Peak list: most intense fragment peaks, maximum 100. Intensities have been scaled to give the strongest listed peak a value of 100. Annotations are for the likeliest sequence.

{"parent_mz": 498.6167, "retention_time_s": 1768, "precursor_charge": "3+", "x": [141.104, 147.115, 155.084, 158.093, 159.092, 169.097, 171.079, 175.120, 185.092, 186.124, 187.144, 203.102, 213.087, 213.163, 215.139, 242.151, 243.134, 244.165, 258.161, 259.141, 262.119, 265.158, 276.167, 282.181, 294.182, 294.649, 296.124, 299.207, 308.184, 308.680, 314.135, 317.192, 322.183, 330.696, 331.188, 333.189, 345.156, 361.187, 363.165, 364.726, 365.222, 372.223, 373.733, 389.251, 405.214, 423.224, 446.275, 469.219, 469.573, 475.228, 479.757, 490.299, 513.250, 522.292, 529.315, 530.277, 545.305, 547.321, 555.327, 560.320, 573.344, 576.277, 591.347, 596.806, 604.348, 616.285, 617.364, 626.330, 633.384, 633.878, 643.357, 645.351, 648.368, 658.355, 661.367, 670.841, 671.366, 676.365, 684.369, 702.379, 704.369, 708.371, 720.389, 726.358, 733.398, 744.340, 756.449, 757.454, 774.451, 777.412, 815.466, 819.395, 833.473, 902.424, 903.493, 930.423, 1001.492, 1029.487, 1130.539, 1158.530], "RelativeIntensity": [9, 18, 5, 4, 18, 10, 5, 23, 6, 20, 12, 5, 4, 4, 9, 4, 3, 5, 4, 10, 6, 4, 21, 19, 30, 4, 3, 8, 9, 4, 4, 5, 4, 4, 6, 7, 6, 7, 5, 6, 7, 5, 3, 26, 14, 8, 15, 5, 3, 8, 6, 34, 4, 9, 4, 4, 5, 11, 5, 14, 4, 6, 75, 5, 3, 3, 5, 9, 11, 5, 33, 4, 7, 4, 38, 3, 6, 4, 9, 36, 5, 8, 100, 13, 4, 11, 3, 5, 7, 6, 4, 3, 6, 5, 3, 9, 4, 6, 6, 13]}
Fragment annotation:
b2-H2O++: 141.104
y1-NH3: 158.093
y1: 175.120
internal-TT-H2O: 185.092
y3-H2O++: 186.124
internal-TL-CO: 187.144
internal-TT: 203.102
internal-TL: 215.139
internal-LE: 243.134
y2-NH3: 259.141
internal-FN: 262.119
y2: 276.167
b2-NH3: 282.181
b2: 299.207
b5-H2O++: 322.183
b5++: 331.188
internal-FNT-H2O: 345.156
internal-FNT: 363.165
y3-NH3: 372.223
y3: 389.251
b3: 446.275
y4: 490.299
b4: 560.320
y5: 591.347
b5-H2O: 643.357
b5: 661.367
y6-H2O: 702.379
y6: 720.389
b6: 774.451
y7-H2O: 815.466
y7: 833.473
b7: 903.493
Candidate peptides:
1) (+57.02)-IKFNTLETTLTR: 60%
2) IK(+57.02)FNTLETTLTR: 15%
Too few site-determining ions to place the modification firmly.
Measured neutral mass: 1492.828 Da

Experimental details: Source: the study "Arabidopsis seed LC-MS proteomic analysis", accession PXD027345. Sample: Arabidopsis thaliana. Conditions of this sample: strain: Columbia-0; material: germinating seeds; genotype: wild type; extract: total protein, chloroform/methanol precipitation, tryptic digest. Digestion was done with trypsin. Which instrument and fragmentation? Q Exactive HF and HCD.